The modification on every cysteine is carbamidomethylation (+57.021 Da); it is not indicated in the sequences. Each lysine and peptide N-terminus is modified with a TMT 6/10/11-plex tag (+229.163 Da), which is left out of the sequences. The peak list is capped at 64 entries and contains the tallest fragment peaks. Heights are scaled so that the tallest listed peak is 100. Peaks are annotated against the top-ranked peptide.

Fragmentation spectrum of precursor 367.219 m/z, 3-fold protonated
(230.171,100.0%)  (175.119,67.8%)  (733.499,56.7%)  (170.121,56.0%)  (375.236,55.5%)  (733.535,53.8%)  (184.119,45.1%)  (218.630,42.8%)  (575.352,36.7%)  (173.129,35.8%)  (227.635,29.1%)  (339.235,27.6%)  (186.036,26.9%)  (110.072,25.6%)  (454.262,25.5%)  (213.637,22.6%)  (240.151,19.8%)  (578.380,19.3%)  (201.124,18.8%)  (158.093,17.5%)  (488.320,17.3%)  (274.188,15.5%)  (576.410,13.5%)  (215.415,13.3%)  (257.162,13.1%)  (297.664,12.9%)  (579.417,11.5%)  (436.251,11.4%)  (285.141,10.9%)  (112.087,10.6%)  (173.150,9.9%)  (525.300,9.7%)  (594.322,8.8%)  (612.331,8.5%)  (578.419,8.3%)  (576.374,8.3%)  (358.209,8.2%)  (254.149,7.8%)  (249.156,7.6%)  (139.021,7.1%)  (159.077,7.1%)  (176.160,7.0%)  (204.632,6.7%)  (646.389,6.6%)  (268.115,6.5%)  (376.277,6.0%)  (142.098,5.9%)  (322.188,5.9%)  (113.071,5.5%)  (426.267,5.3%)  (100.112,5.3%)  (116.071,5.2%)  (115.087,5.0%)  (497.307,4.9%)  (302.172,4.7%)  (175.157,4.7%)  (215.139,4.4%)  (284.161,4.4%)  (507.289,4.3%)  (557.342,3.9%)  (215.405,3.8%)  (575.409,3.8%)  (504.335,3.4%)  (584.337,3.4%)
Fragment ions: y1 +R at 175.12; y2 +V at 274.19; y3 +T at 375.24; y4 +L at 488.32; y5 +S at 575.35; y6 +A at 646.39; b1^2 +H at 184.12; b2 +S at 454.26; b2^2 at 227.64; b3 +A at 525.30; b4 +S at 612.33; y1-NH3 at 158.09; y2-NH3 at 257.16; y3-NH3 at 358.21; y5-H2O at 557.34; b2-H2O at 436.25; b2-H2O^2 at 218.63; b3-H2O at 507.29; b3-H2O^2 at 254.15; b4-H2O at 594.32; b4-H2O^2 at 297.66; a1 at 339.24; a2 at 426.27; a3 at 497.31; a4 at 584.34; int(SA) at 159.08; int(SL-CO) at 173.13; int(SL) at 201.12; int(LT) at 215.14; int(SLT-H2O) at 284.16; int(SLT) at 302.17; imm H at 110.07; imm R-NH3 at 112.09; whole tag at 230.17
Best hit: HSASLTVR
Match confidence: firm
Alternatives: none found
Modifications: only the fixed ones; Theoretical neutral mass: 1098.6348 Da; Explained intensity: 63%; Bonds covered: 7 of 7; Protein match: Non-POU domain-containing octamer-binding protein (NONO, Q15233); Position in protein: 146-153; Protein's organism: Homo sapiens; Residues whose order the peaks leave open: none

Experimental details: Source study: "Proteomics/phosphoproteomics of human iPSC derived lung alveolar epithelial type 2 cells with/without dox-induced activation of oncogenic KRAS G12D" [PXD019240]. The sample comes from Homo sapiens. Sample conditions: strain: iPSC line with NKX2-1 GFP and SFTPC tdTomato reporters; material: iPSC-derived alveolar epithelial type 2 cells; genotype: doxycycline-inducible KRAS G12D in AAVS1; extract: whole proteome; tmt mix: doxycycline vs vehicle. Proteolysis was carried out with trypsin. The spectra were recorded on Q Exactive HF-X. The software merged each recognised isotope cluster into one peak at charge 1.